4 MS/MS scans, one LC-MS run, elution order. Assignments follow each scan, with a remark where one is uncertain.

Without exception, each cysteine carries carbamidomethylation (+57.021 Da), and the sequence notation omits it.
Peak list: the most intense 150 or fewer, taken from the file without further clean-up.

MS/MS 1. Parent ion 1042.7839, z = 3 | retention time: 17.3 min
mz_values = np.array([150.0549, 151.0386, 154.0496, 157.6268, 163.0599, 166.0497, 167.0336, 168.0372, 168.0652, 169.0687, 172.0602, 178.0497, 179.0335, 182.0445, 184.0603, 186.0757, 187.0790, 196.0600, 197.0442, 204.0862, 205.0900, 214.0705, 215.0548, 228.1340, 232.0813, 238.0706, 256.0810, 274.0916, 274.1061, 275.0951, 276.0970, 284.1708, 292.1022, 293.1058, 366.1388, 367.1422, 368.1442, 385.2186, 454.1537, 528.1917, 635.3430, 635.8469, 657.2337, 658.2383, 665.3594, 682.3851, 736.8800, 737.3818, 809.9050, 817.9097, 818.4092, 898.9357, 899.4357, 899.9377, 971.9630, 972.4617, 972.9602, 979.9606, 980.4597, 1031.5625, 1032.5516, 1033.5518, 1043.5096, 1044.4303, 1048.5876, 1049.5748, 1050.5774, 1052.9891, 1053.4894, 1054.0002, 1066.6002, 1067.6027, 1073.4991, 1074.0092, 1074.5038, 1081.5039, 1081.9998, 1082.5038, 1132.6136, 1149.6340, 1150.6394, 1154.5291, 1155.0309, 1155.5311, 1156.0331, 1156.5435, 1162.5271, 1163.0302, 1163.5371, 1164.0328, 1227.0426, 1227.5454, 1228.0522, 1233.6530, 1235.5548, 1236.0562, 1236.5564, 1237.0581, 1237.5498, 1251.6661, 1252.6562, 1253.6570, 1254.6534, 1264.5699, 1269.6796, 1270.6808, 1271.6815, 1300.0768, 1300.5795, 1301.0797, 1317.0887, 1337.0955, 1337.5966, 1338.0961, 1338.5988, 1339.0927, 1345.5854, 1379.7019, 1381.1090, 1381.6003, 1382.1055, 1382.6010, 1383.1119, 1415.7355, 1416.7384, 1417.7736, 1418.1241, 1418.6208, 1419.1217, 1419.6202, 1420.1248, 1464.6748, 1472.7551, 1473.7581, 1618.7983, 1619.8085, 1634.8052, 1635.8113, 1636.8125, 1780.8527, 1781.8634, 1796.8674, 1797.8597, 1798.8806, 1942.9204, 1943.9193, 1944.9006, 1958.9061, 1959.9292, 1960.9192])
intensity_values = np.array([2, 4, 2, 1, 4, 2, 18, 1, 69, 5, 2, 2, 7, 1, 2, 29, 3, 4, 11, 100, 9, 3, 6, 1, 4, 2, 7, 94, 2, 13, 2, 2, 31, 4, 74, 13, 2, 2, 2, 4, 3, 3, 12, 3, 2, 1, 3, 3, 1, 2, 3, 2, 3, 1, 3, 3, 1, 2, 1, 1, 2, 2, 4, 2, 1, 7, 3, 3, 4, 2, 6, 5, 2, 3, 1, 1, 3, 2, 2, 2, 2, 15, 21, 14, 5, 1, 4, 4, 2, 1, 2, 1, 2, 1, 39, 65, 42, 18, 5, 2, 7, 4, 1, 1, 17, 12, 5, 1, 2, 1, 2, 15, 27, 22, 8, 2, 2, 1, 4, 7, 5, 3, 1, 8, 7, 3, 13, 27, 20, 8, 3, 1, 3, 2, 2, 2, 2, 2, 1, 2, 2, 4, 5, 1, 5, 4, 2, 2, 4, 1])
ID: QVIQN[+2059.7349]VTHK
P(correct): 90%
Molecular formula: C125H208N20O71
Bonds covered: 3 of 8
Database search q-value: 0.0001
Peak assignments:
284.1708	y(2)
385.2186	y(3)
228.1340	b(2)
682.3851	b(6)
665.3594	b(6)-NH3
168.0652	HexNAc-2H2O
186.0757	HexNAc-H2O
204.0862	HexNAc
274.0916	NeuAc-H2O
292.1022	NeuAc
366.1388	HexHexNAc
528.1917	Hex2HexNAc
635.3430	Y1^2
657.2337	HexHexNAcNeuAc
736.8800	Y2^2
809.9050	Y2+Fuc^2
817.9097	Y3^2
898.9357	Y4^2
979.9606	Y5^2
1066.6002	Y0
1269.6796	Y1
1415.7355	Y1+Fuc
1472.7551	Y2
1618.7983	Y2+Fuc
1634.8052	Y3
1796.8674	Y4
1958.9061	Y5
169.0687	HexNAc-2H2O 13C
187.0790	HexNAc-H2O 13C
205.0900	HexNAc 13C
275.0951	NeuAc-H2O 13C
276.0970	NeuAc-H2O 13C2
293.1058	NeuAc 13C
367.1422	HexHexNAc 13C
368.1442	HexHexNAc 13C2
635.8469	Y1^2 13C
658.2383	HexHexNAcNeuAc 13C
737.3818	Y2^2 13C
818.4092	Y3^2 13C
899.4357	Y4^2 13C
899.9377	Y4^2 13C2
980.4597	Y5^2 13C
1067.6027	Y0 13C
1270.6808	Y1 13C
1271.6815	Y1 13C2
1416.7384	Y1+Fuc 13C
1473.7581	Y2 13C
1619.8085	Y2+Fuc 13C
1635.8113	Y3 13C
1636.8125	Y3 13C2
1797.8597	Y4 13C

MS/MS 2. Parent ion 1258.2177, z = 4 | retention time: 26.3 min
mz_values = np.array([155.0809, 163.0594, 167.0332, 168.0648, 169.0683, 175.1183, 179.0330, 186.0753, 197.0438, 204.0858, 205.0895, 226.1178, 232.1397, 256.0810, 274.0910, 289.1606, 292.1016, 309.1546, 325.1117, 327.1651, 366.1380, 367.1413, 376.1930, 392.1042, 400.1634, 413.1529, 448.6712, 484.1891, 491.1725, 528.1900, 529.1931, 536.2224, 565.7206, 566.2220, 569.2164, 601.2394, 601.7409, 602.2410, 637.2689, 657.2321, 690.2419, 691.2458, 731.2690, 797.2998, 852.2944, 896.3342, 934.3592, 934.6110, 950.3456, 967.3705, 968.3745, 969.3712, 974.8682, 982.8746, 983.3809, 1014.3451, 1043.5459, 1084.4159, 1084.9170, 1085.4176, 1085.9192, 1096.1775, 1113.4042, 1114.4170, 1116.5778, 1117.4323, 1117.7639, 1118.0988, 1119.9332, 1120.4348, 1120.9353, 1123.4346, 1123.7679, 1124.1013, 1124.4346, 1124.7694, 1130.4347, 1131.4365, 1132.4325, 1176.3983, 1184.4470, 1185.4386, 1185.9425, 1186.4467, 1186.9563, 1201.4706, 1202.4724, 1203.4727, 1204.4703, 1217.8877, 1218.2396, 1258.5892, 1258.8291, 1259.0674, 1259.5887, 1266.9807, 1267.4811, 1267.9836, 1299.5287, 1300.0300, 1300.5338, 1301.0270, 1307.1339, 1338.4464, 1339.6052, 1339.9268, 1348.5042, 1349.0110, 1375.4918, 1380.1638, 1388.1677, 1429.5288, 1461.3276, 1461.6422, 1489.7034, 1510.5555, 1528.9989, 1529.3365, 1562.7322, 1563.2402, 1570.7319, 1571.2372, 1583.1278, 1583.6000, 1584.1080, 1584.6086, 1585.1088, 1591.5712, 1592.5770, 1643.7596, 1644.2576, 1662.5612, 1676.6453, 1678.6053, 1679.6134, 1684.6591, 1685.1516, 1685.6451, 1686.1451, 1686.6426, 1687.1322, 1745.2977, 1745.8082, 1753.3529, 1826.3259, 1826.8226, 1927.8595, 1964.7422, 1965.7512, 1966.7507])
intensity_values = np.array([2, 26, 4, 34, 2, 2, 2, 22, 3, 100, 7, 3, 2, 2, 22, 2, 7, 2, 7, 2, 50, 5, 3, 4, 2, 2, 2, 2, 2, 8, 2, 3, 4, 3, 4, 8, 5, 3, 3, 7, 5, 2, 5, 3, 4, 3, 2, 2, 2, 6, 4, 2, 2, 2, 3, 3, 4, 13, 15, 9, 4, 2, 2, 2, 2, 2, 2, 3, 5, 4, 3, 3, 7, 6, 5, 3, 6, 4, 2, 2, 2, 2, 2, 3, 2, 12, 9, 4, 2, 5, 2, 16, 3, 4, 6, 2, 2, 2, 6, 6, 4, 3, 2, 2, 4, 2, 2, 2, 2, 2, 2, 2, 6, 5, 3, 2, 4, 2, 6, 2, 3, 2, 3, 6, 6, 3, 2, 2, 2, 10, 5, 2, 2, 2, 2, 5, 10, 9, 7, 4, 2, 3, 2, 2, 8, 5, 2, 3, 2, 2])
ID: unidentified

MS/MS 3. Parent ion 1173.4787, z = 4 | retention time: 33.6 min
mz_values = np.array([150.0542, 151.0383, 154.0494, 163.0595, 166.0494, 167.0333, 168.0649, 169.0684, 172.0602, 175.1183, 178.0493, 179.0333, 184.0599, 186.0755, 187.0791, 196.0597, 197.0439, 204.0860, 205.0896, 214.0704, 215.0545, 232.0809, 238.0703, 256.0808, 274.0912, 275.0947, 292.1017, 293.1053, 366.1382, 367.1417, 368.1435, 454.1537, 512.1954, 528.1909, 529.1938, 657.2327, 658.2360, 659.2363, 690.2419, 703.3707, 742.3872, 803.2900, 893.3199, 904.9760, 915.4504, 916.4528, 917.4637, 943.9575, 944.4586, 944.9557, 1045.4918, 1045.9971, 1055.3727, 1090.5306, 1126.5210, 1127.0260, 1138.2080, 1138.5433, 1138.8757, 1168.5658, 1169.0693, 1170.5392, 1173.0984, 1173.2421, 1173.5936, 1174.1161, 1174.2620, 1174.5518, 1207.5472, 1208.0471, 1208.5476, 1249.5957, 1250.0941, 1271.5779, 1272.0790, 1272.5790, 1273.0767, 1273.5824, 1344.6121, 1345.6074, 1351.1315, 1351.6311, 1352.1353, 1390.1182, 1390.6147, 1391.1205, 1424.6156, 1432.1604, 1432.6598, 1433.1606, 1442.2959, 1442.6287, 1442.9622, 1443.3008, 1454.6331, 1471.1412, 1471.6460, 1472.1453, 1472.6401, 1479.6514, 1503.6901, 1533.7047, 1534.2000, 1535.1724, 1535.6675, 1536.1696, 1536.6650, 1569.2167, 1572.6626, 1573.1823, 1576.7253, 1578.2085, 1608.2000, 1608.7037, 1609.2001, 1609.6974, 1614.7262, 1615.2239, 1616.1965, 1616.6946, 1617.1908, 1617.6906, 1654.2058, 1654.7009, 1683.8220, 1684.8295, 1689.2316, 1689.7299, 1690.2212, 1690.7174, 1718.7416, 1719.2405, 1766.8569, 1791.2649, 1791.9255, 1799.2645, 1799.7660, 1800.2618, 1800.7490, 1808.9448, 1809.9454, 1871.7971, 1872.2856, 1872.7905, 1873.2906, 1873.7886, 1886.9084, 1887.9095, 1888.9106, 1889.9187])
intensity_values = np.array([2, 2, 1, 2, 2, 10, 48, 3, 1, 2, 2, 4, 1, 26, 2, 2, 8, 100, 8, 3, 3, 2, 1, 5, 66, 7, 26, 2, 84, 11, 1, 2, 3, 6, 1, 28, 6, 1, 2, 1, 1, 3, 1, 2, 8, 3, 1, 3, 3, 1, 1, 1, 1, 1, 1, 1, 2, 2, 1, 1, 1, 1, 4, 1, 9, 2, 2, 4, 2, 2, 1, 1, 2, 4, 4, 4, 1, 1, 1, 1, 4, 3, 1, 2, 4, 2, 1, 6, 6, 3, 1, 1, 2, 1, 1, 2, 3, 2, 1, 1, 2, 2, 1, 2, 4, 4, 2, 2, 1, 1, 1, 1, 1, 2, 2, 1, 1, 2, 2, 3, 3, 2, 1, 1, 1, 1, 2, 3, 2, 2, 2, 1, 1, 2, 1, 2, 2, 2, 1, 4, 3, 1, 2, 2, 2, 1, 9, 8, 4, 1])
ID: GLTFQQN[+2350.8304]ASSMCVPDQDTAIR picked at isotope +1
P(correct): 90%
Molecular formula: C186H301N35O100S2
Bonds covered: 4 of 20
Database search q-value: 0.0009
Peak assignments:
175.1183	y(1)
703.3707	y(6)
915.4504	y(8)
1479.6514	y(13)
168.0649	HexNAc-2H2O
186.0755	HexNAc-H2O
204.0860	HexNAc
274.0912	NeuAc-H2O
292.1017	NeuAc
366.1382	HexHexNAc
512.1954	HexHexNAcFuc
528.1909	Hex2HexNAc
657.2327	HexHexNAcNeuAc
1271.5779	Y1^2
1344.6121	Y1+Fuc^2
1535.1724	Y4^2
1616.1965	Y5^2
169.0684	HexNAc-2H2O 13C
187.0791	HexNAc-H2O 13C
205.0896	HexNAc 13C
275.0947	NeuAc-H2O 13C
293.1053	NeuAc 13C
367.1417	HexHexNAc 13C
368.1435	HexHexNAc 13C2
529.1938	Hex2HexNAc 13C
658.2360	HexHexNAcNeuAc 13C
659.2363	HexHexNAcNeuAc 13C2
916.4528	y(8) 13C
917.4637	y(8) 13C2
1272.0790	Y1^2 13C
1272.5790	Y1^2 13C2
1273.0767	Y1^2 13C3
1535.6675	Y4^2 13C
1536.1696	Y4^2 13C2
1536.6650	Y4^2 13C3
1616.6946	Y5^2 13C
1617.1908	Y5^2 13C2
1617.6906	Y5^2 13C3

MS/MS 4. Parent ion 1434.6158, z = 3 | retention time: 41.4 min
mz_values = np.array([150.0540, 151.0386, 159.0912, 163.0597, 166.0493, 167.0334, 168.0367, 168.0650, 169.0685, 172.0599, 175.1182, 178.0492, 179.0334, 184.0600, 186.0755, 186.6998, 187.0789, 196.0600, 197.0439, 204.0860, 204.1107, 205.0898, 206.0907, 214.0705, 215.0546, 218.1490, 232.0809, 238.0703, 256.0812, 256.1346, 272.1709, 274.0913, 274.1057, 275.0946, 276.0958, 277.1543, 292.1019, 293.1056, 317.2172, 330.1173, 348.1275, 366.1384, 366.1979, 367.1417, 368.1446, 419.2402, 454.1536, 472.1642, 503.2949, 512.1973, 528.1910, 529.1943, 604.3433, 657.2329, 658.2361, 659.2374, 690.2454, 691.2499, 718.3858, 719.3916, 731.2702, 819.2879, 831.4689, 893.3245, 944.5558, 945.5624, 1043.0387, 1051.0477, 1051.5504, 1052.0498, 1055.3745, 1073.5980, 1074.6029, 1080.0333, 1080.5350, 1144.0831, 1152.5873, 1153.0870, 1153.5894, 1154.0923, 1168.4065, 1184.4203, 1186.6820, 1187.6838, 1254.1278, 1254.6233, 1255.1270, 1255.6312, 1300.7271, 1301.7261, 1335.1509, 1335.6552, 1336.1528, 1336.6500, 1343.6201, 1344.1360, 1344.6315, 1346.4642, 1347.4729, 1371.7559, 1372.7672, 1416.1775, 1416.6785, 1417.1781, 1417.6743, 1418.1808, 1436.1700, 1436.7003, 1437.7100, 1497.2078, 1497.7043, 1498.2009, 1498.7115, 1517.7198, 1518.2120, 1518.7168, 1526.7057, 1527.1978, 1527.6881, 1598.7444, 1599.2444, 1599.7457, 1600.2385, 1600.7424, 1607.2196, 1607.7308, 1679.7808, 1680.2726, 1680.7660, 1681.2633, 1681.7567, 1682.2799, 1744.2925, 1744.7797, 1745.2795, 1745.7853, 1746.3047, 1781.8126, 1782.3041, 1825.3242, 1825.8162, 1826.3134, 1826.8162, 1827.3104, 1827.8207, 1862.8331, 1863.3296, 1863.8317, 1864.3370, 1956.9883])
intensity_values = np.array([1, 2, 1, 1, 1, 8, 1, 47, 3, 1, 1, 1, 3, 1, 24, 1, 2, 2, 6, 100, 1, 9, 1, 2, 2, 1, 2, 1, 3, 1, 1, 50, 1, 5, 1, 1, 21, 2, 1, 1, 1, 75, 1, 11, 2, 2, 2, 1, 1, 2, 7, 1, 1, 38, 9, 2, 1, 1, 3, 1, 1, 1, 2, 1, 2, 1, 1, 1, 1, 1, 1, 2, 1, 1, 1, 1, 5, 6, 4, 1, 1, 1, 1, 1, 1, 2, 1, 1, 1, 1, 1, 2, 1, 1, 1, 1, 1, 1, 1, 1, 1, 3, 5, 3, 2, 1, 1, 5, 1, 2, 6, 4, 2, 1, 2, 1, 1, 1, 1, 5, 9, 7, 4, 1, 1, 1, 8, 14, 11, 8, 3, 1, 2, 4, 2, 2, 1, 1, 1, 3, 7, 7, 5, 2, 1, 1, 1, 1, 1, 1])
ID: unidentified

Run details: Protease used: trypsin. Fragmentation method: HCD.